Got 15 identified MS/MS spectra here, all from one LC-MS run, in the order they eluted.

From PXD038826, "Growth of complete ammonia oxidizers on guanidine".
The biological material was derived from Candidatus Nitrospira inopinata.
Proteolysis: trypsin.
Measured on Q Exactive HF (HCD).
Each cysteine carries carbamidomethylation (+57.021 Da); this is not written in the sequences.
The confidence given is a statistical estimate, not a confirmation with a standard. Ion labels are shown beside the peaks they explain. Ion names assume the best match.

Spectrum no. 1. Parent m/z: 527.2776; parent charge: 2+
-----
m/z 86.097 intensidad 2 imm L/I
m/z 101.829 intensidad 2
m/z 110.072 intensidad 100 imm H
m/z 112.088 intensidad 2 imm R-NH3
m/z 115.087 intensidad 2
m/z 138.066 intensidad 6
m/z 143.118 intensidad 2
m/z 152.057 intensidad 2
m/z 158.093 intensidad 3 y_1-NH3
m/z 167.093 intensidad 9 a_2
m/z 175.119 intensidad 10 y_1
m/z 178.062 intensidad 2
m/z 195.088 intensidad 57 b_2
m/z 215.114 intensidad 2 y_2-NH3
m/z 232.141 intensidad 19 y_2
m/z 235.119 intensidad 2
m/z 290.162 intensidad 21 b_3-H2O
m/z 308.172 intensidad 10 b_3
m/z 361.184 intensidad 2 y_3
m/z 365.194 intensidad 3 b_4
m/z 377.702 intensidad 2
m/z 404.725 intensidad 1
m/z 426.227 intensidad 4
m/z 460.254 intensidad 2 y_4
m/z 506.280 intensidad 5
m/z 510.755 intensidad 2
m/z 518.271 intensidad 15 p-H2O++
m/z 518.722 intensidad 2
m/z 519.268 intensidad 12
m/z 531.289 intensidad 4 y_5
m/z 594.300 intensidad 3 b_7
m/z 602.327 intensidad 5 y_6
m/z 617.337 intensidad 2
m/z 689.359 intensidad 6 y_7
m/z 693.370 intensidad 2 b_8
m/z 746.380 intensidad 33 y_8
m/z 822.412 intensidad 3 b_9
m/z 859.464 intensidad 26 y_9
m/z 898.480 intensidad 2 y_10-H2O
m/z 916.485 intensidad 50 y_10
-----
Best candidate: HGLGSAAVEGR
Confidence in the match: firm, 99%
Formula: C43H72N16O15
Share of listed intensity explained: 89%
Organism: Candidatus Nitrospira

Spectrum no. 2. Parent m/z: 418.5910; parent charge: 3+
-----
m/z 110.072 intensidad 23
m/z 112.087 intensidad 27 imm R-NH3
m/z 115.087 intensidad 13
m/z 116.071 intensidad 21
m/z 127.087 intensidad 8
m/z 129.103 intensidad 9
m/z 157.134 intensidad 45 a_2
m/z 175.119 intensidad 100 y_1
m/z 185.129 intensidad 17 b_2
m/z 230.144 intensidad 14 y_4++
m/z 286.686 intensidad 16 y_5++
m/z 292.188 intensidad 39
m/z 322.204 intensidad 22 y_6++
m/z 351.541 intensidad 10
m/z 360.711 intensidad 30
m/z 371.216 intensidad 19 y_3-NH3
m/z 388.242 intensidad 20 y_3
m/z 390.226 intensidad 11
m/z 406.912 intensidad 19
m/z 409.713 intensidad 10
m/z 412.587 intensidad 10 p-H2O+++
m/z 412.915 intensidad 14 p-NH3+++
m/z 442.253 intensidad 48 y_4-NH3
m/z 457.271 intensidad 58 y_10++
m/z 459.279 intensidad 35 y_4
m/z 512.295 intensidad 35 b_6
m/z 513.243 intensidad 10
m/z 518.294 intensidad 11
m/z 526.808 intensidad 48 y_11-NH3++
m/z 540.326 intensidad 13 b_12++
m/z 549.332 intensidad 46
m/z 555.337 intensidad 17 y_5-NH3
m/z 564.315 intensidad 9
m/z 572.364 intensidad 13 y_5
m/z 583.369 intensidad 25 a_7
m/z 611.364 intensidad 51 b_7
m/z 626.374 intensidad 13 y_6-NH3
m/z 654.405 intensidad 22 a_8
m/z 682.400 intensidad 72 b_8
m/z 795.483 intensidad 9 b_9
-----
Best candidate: ALRGGGVALAGRR
Confidence in the match: firm, 99%
Formula: C52H96N22O14
Share of listed intensity explained: 74%
Organism: Candidatus Nitrospira

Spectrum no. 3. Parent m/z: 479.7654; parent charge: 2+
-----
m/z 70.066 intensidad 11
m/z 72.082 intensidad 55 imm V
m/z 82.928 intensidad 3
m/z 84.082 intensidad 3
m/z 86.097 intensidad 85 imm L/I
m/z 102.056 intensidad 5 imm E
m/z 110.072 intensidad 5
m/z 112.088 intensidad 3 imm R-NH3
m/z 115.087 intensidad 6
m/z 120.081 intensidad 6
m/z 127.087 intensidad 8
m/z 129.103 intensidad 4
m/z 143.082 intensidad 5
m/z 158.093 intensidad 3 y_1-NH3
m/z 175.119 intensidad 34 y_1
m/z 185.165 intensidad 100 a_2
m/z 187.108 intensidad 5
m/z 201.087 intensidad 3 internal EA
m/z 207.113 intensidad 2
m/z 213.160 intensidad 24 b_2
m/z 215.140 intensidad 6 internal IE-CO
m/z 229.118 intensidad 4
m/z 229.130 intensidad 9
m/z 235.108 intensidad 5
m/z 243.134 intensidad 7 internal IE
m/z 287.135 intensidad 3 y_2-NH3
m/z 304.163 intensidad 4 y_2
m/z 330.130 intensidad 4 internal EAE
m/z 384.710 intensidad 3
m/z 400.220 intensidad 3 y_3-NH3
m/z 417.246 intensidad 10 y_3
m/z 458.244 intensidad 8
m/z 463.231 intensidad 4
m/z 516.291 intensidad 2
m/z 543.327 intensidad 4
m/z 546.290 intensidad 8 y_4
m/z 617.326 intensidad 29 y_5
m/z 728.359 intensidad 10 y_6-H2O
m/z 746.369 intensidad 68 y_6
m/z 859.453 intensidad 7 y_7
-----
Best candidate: VIEAELER
Confidence in the match: firm, 99%
Formula: C41H71N11O15
Share of listed intensity explained: 83%
Organism: Candidatus Nitrospira

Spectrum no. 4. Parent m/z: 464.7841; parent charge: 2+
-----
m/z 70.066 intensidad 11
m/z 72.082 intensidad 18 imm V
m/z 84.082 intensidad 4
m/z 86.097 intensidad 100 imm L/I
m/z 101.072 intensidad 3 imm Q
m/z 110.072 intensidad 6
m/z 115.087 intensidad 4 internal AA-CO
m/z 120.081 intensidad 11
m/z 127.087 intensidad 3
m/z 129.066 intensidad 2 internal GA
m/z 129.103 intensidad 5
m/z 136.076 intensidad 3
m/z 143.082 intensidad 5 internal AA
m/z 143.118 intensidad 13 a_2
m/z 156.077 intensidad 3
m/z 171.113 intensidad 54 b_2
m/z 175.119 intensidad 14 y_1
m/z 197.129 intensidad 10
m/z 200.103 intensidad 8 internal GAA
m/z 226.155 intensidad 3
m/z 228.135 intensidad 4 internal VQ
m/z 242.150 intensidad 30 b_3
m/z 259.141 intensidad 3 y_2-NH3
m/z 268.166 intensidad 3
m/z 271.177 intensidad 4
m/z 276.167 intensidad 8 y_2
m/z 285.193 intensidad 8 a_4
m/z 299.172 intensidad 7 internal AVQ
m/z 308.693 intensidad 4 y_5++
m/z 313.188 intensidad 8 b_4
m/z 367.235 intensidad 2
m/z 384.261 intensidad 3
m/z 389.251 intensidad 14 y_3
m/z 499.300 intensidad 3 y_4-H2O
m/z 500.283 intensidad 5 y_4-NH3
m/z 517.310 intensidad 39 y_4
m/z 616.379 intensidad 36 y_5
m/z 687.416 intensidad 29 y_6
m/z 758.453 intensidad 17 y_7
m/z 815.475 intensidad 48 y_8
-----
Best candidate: LGAAVQLTR
Confidence in the match: firm, 99%
Formula: C40H73N13O12
Share of listed intensity explained: 87%
Organism: Candidatus Nitrospira

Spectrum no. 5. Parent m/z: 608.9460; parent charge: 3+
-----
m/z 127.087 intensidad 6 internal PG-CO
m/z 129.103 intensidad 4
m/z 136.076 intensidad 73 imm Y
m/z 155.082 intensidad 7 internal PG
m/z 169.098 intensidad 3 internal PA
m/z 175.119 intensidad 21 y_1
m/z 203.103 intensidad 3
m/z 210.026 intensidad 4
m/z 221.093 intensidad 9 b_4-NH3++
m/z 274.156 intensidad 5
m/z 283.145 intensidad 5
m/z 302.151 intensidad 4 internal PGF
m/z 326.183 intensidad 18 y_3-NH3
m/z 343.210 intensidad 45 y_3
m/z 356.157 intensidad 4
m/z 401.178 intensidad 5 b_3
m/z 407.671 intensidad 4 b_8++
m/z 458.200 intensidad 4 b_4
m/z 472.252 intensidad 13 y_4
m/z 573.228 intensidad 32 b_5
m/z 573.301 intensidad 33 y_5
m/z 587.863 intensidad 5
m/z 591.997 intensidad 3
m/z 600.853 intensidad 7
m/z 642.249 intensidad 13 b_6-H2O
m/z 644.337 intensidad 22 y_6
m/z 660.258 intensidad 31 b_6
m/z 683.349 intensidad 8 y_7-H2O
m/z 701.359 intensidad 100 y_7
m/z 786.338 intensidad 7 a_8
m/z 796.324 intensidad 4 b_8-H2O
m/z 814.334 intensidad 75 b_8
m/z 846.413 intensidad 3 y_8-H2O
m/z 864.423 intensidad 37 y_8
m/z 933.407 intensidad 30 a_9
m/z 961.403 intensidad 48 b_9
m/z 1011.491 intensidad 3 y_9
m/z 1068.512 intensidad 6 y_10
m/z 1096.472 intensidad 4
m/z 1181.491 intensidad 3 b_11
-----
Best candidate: RDEGDSPGFYGATEPAR
Confidence in the match: firm, 99%
Formula: C77H113N23O29
Share of listed intensity explained: 94%
Organism: Candidatus Nitrospira

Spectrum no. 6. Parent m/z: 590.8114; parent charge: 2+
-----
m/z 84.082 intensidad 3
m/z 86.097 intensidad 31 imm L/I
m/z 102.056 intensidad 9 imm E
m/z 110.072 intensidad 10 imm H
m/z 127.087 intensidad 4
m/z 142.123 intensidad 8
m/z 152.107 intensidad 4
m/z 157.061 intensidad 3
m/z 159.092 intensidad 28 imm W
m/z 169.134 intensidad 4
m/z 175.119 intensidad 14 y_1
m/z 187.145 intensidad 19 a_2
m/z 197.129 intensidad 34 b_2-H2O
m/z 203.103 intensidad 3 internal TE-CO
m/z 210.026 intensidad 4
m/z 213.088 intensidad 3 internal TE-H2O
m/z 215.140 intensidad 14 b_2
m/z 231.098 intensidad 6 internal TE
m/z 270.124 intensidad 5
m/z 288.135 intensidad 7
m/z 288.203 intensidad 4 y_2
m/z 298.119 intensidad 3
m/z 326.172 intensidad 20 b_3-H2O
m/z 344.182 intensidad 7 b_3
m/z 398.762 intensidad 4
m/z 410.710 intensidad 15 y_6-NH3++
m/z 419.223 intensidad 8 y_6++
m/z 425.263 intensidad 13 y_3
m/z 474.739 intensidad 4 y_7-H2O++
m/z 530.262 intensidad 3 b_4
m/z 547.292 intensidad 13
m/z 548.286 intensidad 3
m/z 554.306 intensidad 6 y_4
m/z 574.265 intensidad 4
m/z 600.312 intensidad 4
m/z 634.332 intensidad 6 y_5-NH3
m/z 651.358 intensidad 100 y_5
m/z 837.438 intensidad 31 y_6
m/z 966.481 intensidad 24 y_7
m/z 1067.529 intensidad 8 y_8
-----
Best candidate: LTEWPEHIR
Confidence in the match: firm, 99%
Formula: C54H81N15O15
Share of listed intensity explained: 85%
Organism: Candidatus Nitrospira

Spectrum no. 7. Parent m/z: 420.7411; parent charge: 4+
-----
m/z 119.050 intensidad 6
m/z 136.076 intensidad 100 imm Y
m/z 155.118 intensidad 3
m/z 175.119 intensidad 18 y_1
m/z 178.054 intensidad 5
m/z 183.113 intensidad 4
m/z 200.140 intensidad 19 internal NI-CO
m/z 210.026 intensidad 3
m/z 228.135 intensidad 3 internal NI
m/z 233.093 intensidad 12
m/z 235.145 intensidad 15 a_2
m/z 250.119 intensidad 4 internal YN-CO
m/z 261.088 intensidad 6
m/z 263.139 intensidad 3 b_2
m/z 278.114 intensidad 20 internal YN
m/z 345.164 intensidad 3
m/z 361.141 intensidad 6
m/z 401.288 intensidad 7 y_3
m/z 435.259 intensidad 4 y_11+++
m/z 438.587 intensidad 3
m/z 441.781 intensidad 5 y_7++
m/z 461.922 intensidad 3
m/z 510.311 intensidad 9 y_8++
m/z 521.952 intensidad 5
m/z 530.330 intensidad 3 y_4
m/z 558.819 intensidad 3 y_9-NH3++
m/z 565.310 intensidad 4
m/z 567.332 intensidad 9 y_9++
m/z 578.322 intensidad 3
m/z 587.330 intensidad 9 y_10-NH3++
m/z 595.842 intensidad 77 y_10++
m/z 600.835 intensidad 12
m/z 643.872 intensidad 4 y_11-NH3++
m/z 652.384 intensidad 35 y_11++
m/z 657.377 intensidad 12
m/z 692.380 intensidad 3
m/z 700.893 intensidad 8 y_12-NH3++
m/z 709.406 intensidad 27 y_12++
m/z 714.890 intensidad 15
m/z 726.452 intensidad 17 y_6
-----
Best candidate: VYNIGNHRPVELLR
Confidence in the match: firm, 99%
Formula: C75H122N24O20
Share of listed intensity explained: 79%
Organism: Candidatus Nitrospira

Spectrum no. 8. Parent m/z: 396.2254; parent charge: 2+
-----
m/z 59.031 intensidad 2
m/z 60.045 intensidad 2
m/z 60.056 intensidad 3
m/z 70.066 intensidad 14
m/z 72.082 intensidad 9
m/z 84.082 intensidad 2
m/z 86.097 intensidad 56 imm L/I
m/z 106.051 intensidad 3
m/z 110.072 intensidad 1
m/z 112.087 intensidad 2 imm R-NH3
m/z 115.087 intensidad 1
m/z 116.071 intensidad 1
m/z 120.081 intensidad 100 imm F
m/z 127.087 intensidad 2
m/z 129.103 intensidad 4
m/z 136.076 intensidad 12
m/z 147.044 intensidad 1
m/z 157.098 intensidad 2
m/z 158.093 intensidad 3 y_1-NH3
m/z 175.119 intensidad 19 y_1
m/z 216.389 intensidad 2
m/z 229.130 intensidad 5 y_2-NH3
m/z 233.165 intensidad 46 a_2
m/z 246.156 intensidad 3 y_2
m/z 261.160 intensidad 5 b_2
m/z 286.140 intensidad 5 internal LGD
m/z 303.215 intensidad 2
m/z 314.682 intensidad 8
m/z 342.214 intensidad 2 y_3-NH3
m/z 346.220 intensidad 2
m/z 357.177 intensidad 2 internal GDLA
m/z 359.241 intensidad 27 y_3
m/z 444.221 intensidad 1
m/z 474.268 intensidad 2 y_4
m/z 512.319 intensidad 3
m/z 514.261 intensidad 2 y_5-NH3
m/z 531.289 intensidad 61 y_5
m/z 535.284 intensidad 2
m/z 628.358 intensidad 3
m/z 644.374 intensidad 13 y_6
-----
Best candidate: FLGDLAR
Confidence in the match: firm, 99%
Formula: C36H58N10O10
Share of listed intensity explained: 81%
Organism: Candidatus Nitrospira

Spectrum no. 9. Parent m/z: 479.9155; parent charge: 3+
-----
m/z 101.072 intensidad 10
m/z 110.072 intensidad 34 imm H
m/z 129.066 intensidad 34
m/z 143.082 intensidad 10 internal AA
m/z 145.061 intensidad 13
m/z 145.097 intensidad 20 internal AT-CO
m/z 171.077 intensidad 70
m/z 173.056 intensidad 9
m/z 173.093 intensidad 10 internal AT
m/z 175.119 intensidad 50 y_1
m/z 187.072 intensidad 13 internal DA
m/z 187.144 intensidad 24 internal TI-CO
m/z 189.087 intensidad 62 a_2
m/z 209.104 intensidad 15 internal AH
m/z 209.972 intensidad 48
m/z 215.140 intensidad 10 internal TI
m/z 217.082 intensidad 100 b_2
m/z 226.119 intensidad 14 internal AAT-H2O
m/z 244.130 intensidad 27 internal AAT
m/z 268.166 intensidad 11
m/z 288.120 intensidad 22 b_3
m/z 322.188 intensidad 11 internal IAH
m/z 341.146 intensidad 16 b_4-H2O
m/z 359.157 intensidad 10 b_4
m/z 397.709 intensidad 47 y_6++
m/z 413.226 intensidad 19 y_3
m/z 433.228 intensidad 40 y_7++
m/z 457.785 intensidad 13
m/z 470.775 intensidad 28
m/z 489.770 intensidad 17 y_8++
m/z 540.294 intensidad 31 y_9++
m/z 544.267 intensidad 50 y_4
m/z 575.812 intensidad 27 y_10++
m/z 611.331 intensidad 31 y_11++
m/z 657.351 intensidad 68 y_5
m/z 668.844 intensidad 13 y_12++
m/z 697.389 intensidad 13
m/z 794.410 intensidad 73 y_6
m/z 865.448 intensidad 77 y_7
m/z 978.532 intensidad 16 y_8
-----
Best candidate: TDAATIAHLMTHR
Confidence in the match: firm, 99%
Formula: C60H100N20O19S
Share of listed intensity explained: 79%
Organism: Candidatus Nitrospira

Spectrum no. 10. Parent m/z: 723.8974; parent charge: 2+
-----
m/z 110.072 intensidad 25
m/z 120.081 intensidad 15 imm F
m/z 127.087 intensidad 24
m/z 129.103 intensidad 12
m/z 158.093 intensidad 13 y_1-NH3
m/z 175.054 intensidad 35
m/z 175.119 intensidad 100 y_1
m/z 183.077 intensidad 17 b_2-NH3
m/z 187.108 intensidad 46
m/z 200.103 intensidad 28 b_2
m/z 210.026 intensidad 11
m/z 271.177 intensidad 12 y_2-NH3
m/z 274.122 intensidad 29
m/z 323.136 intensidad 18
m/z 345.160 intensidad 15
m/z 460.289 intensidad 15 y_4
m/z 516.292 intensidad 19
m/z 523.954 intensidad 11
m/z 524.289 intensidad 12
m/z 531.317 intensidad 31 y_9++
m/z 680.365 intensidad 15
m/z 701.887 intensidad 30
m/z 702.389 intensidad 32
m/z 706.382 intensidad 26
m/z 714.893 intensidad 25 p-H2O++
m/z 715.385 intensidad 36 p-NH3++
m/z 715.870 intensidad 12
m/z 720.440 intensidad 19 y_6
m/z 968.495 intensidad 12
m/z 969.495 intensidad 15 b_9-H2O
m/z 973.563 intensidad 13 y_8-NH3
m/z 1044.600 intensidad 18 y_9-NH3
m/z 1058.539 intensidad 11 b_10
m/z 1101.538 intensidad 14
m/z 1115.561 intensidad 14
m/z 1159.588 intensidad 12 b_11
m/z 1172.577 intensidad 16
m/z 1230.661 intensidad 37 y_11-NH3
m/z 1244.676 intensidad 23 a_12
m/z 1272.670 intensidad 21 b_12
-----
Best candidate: AQGEANRFLATLR
Confidence in the match: firm, 99%
Formula: C62H103N21O19
Share of listed intensity explained: 52%
Organism: Candidatus Nitrospira

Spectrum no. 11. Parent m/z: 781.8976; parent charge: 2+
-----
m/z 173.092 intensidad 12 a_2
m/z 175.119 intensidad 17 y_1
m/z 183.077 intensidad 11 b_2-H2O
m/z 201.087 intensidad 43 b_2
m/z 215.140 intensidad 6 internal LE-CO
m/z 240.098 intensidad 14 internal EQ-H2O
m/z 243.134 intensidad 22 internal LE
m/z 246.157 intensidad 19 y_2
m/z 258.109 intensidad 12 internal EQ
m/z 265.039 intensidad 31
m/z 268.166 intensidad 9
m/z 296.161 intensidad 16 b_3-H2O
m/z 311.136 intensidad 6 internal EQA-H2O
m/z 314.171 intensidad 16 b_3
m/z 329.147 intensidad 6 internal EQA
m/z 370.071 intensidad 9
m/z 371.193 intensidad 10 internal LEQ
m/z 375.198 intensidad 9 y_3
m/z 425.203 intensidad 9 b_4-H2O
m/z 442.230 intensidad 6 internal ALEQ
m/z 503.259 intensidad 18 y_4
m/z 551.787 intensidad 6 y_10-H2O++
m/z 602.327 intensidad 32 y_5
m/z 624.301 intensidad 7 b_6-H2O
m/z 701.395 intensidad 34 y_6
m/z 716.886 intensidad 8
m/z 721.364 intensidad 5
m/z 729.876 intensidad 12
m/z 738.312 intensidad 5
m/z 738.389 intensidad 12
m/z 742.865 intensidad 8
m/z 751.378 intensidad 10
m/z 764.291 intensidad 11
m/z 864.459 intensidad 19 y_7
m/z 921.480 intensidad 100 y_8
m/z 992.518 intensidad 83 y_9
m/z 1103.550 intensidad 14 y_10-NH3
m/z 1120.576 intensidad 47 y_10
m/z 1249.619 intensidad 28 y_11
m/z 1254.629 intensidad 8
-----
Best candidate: EALEQAGYVVQEAR
Confidence in the match: firm, 99%
Formula: C67H107N19O24
Share of listed intensity explained: 83%
Organism: Candidatus Nitrospira

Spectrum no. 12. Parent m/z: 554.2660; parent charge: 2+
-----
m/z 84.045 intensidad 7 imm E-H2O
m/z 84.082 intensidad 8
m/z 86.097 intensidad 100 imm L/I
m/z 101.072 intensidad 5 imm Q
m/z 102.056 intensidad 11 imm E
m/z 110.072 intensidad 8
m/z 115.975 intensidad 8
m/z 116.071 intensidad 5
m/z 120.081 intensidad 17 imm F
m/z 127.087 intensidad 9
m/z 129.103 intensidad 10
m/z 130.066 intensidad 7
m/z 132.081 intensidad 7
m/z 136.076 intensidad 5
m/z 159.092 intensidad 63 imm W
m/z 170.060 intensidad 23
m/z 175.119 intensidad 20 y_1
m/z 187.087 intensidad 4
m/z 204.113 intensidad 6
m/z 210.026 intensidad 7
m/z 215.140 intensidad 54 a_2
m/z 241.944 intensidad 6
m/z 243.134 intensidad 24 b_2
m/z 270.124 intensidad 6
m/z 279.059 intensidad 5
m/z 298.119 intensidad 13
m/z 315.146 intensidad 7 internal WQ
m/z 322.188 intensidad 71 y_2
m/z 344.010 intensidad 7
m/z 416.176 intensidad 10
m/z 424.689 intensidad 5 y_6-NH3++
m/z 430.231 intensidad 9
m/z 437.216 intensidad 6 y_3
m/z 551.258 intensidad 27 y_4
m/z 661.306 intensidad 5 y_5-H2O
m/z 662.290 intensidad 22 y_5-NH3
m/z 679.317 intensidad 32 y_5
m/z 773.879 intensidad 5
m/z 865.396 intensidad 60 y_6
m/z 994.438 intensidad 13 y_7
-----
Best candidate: LEWQNDFR
Confidence in the match: firm, 99%
Formula: C50H70N14O15
Share of listed intensity explained: 77%
Organism: Candidatus Nitrospira

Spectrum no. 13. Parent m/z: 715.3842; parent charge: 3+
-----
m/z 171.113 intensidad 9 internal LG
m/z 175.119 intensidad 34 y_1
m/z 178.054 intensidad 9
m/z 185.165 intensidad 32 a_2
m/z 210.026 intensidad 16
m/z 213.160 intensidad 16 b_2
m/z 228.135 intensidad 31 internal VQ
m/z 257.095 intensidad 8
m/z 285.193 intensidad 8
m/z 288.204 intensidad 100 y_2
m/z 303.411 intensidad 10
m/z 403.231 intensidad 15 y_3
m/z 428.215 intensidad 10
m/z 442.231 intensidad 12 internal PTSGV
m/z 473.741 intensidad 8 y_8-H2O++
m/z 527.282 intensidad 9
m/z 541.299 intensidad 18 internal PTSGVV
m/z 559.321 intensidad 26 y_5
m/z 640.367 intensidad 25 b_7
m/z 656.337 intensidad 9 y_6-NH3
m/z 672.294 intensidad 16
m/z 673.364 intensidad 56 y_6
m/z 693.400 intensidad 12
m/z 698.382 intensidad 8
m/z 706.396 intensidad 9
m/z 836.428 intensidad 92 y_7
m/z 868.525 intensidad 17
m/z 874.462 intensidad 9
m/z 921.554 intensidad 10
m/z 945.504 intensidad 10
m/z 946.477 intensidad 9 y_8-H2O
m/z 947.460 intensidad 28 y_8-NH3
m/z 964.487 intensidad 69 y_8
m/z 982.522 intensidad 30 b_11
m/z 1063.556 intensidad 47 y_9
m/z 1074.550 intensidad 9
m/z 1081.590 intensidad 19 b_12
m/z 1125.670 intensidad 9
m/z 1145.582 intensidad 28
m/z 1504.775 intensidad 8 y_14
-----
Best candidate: VLGGLEAPTSGVVQYNGVDLR
Confidence in the match: firm, 99%
Formula: C94H154N26O31
Share of listed intensity explained: 77%
Organism: Candidatus Nitrospira

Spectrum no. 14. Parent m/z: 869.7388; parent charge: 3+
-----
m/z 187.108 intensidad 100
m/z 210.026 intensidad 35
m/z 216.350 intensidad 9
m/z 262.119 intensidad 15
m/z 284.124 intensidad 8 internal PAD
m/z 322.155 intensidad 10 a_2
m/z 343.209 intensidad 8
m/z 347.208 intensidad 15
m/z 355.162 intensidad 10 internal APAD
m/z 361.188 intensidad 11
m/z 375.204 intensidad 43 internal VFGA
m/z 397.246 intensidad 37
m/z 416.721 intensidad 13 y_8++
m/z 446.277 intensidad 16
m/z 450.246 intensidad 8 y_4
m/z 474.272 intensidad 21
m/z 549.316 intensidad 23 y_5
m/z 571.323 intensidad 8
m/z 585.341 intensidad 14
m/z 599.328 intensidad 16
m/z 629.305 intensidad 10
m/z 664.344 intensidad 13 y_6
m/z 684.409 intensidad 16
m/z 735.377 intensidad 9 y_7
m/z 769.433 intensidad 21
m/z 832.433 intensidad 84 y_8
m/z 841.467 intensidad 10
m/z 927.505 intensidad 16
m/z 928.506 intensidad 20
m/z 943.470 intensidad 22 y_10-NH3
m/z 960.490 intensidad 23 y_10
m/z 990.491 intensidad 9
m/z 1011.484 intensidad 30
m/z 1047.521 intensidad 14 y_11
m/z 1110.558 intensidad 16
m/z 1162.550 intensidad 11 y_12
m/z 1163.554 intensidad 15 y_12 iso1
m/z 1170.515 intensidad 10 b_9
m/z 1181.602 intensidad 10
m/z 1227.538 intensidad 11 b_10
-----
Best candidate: WYDSRLSFDGFADSGAPADVFGAR
Confidence in the match: good, 90%
Formula: C118H163N31O37
Share of listed intensity explained: 42%
Organism: Candidatus Nitrospira

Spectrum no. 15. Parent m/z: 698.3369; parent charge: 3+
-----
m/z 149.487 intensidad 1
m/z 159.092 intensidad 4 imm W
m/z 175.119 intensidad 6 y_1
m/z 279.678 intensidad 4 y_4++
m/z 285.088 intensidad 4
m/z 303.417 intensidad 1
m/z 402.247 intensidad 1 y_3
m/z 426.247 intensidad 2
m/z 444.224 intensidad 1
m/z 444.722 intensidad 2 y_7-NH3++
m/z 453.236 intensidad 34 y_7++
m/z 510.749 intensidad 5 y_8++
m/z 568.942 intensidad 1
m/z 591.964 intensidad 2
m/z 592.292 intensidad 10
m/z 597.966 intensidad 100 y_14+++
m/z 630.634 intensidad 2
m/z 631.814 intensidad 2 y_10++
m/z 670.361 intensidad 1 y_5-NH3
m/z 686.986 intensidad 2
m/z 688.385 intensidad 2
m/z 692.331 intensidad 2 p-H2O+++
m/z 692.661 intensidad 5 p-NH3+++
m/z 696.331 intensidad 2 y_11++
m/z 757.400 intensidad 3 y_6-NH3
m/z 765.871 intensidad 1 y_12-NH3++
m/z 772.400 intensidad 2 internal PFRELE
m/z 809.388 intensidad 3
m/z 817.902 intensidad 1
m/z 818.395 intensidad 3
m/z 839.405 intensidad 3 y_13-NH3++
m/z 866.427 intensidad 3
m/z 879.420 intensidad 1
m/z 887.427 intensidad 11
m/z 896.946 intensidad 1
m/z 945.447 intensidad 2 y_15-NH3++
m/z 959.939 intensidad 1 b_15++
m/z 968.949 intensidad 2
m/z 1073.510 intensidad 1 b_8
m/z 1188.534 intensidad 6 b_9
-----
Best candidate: WDPFRELEDMSERLNR
Confidence in the match: good, 90%
Formula: C90H137N27O29S
Share of listed intensity explained: 78%
Organism: Candidatus Nitrospira